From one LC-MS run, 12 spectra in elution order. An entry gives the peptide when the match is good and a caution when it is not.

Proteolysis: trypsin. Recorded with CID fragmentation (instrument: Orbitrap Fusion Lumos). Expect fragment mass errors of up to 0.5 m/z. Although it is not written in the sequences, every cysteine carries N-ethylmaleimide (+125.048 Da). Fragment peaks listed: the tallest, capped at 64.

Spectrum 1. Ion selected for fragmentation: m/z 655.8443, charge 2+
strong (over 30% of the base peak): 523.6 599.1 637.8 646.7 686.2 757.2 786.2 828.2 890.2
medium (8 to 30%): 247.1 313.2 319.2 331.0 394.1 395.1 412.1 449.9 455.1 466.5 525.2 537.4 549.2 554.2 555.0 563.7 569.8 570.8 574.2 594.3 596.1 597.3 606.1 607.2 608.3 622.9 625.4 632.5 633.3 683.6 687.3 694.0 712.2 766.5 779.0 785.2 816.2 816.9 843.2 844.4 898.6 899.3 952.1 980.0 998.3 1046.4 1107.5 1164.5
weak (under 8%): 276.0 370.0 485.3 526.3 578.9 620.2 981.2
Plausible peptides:
#1 YTFLVHTEATK at M+1 (0.99)
Backbone bonds with an ion: 6 of 10
Identified fragments: 247.1 -> b(2)-H2O; 319.2 -> y(3); 394.1 -> b(3)-H2O; 412.1 -> b(3); 449.9 -> y(8)²⁺; 523.6 -> y(9)²⁺; 525.2 -> b(4); 526.3 -> b(4) iso1; 549.2 -> y(5); 646.7 -> precursor-H2O²⁺; 686.2 -> y(6); 687.3 -> y(6) iso1; 785.2 -> y(7); 844.4 -> b(7)-H2O; 898.6 -> y(8)

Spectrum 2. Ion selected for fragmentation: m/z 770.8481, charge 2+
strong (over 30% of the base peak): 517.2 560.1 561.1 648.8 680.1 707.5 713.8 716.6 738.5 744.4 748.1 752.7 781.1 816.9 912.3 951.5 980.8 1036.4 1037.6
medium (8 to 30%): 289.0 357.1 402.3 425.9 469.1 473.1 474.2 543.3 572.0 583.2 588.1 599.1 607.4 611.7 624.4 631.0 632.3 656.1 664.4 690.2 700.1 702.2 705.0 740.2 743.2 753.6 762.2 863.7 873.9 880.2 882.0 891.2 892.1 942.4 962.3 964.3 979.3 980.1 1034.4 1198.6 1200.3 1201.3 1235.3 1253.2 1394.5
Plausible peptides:
#1 ENMEGYNAASAINR at M+1 (0.99)
Backbone bonds with an ion: 10 of 13
Identified fragments: 289.0 -> y(2); 357.1 -> b(3)-H2O; 402.3 -> y(3); 473.1 -> y(4); 560.1 -> y(5); 561.1 -> b(5); 583.2 -> y(11)²⁺; 631.0 -> y(6); 648.8 -> y(12)²⁺; 702.2 -> y(7); 891.2 -> b(8)-H2O; 892.1 -> b(8)-H2O iso1; 962.3 -> b(9)-H2O or y(9)-NH3; 979.3 -> y(9); 980.1 -> b(9); 1036.4 -> y(10)

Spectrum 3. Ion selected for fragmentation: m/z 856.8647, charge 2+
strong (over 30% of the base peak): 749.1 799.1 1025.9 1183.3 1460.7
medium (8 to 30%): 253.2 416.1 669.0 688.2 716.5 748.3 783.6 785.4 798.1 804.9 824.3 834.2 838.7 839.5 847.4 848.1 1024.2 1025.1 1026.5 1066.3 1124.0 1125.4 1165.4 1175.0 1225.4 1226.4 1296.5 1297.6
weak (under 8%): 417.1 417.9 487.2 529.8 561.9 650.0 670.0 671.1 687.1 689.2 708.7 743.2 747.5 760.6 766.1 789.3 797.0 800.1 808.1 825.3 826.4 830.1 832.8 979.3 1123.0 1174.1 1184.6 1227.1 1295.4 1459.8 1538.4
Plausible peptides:
#1 DHYATVCFSNTGDR at M+2 (0.80)
Identified fragments: 253.2 -> b(2); 416.1 -> b(3); 487.2 -> b(4); 1024.2 -> y(8); 1295.4 -> y(11)

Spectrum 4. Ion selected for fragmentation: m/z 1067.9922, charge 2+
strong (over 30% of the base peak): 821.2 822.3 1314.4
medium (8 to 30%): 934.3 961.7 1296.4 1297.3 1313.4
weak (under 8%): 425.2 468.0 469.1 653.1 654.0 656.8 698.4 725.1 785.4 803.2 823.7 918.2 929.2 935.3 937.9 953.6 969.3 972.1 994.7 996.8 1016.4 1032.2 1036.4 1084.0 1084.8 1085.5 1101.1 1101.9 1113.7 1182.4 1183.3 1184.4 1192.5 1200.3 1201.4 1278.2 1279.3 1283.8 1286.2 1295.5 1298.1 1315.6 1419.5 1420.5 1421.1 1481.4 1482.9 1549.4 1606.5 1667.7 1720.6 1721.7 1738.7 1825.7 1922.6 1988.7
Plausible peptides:
#1 VISNDGECQ[Deamidated]EIPAGQASYK (0.65)
#2 VISNDGECQEIPAGQ[Deamidated]ASYK (0.25)
Identified fragments for the leading candidate: 468.0 -> y(4); 653.1 -> y(6); 654.0 -> y(6) iso1; 803.2 -> y(8)-H2O; 821.2 -> y(8); 918.2 -> y(16)²⁺; 934.3 -> y(9); 961.7 -> y(17)²⁺; 1183.3 -> b(10)-H2O; 1192.5 -> y(11); 1201.4 -> b(10); 1296.4 -> b(11)-H2O; 1314.4 -> b(11); 1315.6 -> b(11) iso1; 1420.5 -> y(12); 1549.4 -> y(13); 1606.5 -> y(14); 1667.7 -> b(15); 1720.6 -> b(16)-H2O; 1738.7 -> b(16); 1825.7 -> b(17); 1988.7 -> b(18)

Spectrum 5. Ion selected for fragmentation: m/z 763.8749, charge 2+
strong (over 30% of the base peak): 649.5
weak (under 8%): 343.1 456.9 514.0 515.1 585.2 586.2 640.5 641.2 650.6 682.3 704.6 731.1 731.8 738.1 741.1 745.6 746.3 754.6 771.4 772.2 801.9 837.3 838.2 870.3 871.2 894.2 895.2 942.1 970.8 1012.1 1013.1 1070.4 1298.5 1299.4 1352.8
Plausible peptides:
#1 DIPSNEVWAGNPAR at M+1 (0.95)
Backbone bonds with an ion: 6 of 13
Identified fragments: 343.1 -> y(3); 514.0 -> y(5); 585.2 -> y(6); 649.5 -> y(12)²⁺; 771.4 -> y(7); 870.3 -> y(8)

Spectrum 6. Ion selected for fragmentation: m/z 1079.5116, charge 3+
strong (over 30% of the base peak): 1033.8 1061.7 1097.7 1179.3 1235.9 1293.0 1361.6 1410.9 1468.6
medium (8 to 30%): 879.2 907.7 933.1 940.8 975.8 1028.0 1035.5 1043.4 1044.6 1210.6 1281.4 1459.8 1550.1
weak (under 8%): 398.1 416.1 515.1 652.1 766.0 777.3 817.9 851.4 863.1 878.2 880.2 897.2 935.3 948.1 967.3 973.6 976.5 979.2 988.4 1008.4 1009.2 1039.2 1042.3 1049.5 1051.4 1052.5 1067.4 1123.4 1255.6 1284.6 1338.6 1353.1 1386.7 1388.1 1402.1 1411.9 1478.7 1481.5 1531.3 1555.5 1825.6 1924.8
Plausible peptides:
#1 HYDVHNLYGWSQ[Deamidated]TRPTYEAVQEVTGER (0.45)
#2 HYDVHNLYGWSQTRPTYEAVQEVTGER at M+1 (0.30)
#3 HYDVHN[Deamidated]LYGWSQTRPTYEAVQEVTGER (0.10)
Either deamidation, or the instrument picked a heavier isotope.
Identified fragments for the leading candidate: 398.1 -> b(3)-H2O; 416.1 -> b(3); 515.1 -> b(4); 652.1 -> b(5); 817.9 -> y(14)²⁺; 851.4 -> a(7); 879.2 -> b(7); 933.1 -> y(16)²⁺; 976.5 -> y(17)²⁺; 979.2 -> b(16)²⁺; 988.4 -> y(9); 1028.0 -> y(26)-H2O³⁺; 1033.8 -> y(26)³⁺; 1097.7 -> y(19)²⁺; 1179.3 -> y(20)²⁺; 1235.9 -> y(21)²⁺; 1293.0 -> y(22)²⁺; 1338.6 -> b(22)²⁺; 1361.6 -> y(23)²⁺; 1388.1 -> b(23)²⁺; 1410.9 -> y(24)²⁺; 1459.8 -> y(25)-H2O²⁺; 1468.6 -> y(25)²⁺; 1478.7 -> y(13); 1550.1 -> y(26)²⁺

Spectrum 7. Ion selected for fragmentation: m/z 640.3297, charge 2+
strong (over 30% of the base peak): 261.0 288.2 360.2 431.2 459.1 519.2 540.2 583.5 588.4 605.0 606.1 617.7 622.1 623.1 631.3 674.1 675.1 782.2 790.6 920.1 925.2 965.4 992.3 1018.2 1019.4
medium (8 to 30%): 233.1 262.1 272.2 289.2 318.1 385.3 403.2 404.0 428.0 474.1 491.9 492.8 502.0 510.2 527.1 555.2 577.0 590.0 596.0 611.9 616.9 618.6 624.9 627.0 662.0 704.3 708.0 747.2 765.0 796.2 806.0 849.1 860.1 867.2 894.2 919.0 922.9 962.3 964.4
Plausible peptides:
#1 IFVNMGDVDIR at M+1 (0.95)
Backbone bonds with an ion: 8 of 10
Identified fragments: 233.1 -> a(2); 261.0 -> b(2); 288.2 -> y(2); 360.2 -> b(3); 403.2 -> y(3); 474.1 -> b(4); 502.0 -> y(4); 583.5 -> y(10)²⁺; 605.0 -> b(5); 674.1 -> y(6); 1018.2 -> y(9)

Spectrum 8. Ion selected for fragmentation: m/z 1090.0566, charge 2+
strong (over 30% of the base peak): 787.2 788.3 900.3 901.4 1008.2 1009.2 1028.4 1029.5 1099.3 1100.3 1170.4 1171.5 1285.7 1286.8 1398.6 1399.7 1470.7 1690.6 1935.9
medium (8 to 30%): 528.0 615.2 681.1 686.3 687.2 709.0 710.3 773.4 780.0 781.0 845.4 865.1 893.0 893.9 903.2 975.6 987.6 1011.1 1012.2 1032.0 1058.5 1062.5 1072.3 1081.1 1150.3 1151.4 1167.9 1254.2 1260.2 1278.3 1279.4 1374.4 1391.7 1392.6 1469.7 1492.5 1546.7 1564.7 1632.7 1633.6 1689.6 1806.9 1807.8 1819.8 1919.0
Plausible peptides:
#1 YPVEGYALDAAQ[Deamidated]LTASGVQPK (0.65)
#2 YPVEGYALDAAQLTASGVQPK at M+1 (0.25)
Either deamidation, or the instrument picked a heavier isotope.
Identified fragments for the leading candidate: 528.0 -> b(5)-H2O or y(5); 615.2 -> y(6); 681.1 -> a(6); 686.3 -> y(7); 709.0 -> b(6); 780.0 -> b(7); 787.2 -> y(8); 788.3 -> y(8) iso1; 900.3 -> y(9); 1008.2 -> b(9); 1029.5 -> y(10); 1081.1 -> precursor-H2O²⁺; 1100.3 -> y(11); 1150.3 -> b(11); 1151.4 -> b(11) iso1; 1171.5 -> y(12); 1286.8 -> y(13); 1374.4 -> b(13)-H2O; 1392.6 -> b(13); 1399.7 -> y(14); 1470.7 -> y(15); 1546.7 -> b(15)-H2O; 1564.7 -> b(15); 1633.6 -> y(16) or b(16)-H2O; 1690.6 -> y(17); 1807.8 -> b(18); 1819.8 -> y(18); 1919.0 -> y(19); 1935.9 -> b(19)

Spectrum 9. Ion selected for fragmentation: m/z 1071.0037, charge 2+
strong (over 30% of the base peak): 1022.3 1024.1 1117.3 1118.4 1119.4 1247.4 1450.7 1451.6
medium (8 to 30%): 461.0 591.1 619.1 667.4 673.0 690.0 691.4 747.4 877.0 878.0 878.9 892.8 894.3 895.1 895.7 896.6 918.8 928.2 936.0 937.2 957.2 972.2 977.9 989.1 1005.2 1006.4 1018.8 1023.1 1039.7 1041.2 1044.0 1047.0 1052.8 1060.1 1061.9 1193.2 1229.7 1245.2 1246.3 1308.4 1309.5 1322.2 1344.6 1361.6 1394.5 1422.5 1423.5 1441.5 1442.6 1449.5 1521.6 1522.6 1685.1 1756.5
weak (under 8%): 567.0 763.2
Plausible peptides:
#1 NIDIYAGFQPQNGMEWQK at M+2 (0.85)
Backbone bonds with an ion: 7 of 17
Identified fragments: 461.0 -> y(3); 591.1 -> a(5); 619.1 -> b(5); 894.3 -> b(8); 1005.2 -> b(9)-NH3; 1022.3 -> b(9); 1023.1 -> b(9) iso1; 1117.3 -> y(9); 1247.4 -> b(11); 1361.6 -> b(12); 1449.5 -> y(12); 1521.6 -> a(14)

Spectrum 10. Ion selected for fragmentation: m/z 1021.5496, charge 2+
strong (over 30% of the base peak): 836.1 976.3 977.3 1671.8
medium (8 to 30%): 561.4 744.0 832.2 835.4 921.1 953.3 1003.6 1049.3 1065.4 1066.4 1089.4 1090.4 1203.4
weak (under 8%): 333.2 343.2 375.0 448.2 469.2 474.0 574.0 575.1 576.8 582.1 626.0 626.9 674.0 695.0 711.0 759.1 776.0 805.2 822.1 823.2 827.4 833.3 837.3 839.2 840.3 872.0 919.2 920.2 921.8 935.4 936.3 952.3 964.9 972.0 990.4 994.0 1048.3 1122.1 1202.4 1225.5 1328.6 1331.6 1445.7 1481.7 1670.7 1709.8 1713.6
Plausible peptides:
#1 ISGLPENQ[Deamidated]IIGSGTILDSAR (0.65)
#2 ISGLPEN[Deamidated]QIIGSGTILDSAR (0.25)
Identified fragments for the leading candidate: 333.2 -> y(3); 343.2 -> a(4); 448.2 -> y(4); 561.4 -> y(5); 674.0 -> y(6); 711.0 -> b(7); 823.2 -> b(8)-NH3; 832.2 -> y(8); 836.1 -> y(16)²⁺; 840.3 -> b(8); 919.2 -> y(9); 921.1 -> y(18)²⁺; 935.4 -> b(9)-H2O; 936.3 -> b(9)-NH3; 953.3 -> b(9); 964.9 -> y(19)²⁺; 976.3 -> y(10); 1048.3 -> b(10)-H2O; 1049.3 -> b(10)-NH3; 1066.4 -> b(10); 1089.4 -> y(11); 1202.4 -> y(12); 1331.6 -> y(13); 1445.7 -> y(14); 1481.7 -> b(15); 1671.8 -> y(16); 1709.8 -> b(17)

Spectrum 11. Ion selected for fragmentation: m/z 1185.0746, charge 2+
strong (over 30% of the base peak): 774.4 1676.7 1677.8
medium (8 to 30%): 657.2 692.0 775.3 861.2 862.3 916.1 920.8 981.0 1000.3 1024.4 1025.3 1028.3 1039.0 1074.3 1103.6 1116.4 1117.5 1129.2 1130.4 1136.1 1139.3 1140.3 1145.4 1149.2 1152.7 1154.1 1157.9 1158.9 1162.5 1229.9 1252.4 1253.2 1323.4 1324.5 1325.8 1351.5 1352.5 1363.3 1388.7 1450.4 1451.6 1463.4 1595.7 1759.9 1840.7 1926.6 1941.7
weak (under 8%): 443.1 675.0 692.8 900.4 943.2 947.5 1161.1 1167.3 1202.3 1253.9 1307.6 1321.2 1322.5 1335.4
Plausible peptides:
#1 LADQTYPDIVLDYSPYAGPNR at M+1 (0.80)
#2 LADQ[Deamidated]TYPDIVLDYSPYAGPNR (0.10)
Either deamidation, or the instrument picked a heavier isotope.
Identified fragments for the leading candidate: 443.1 -> y(4); 675.0 -> b(6)-NH3; 692.0 -> b(6); 692.8 -> b(6) iso1; 774.4 -> y(7); 775.3 -> y(7) iso1; 861.2 -> y(8); 1000.3 -> b(9)-NH3; 1024.4 -> y(9); 1116.4 -> b(10); 1139.3 -> y(10); 1140.3 -> y(10) iso1; 1252.4 -> y(11); 1351.5 -> y(12); 1676.7 -> y(15)

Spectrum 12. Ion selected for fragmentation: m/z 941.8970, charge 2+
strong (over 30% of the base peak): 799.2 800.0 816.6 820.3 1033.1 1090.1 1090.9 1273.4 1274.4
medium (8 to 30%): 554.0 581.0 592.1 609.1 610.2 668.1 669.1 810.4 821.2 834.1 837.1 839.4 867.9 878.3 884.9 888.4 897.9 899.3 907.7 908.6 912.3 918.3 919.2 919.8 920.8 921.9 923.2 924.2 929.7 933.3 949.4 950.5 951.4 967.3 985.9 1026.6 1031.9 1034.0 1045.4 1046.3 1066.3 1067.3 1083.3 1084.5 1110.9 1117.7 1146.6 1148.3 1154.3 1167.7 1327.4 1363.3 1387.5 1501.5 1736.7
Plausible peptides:
#1 SYMNICFVMNDEYK at M+1 (0.75)
#2 SYMNICFVMN[Deamidated]DEYK (0.15)
#3 SYMN[Deamidated]ICFVMNDEYK (0.10)
Either deamidation, or the instrument picked a heavier isotope.
Identified fragments for the leading candidate: 554.0 -> y(4); 592.1 -> b(5)-NH3; 609.1 -> b(5); 668.1 -> y(5); 799.2 -> y(6); 816.6 -> y(12)²⁺; 820.3 -> b(6)-NH3; 821.2 -> b(6)-NH3 iso1; 837.1 -> b(6); 897.9 -> y(13)²⁺; 967.3 -> b(7)-NH3; 1045.4 -> y(8); 1066.3 -> b(8)-NH3; 1067.3 -> b(8)-NH3 iso1; 1083.3 -> b(8); 1273.4 -> y(9)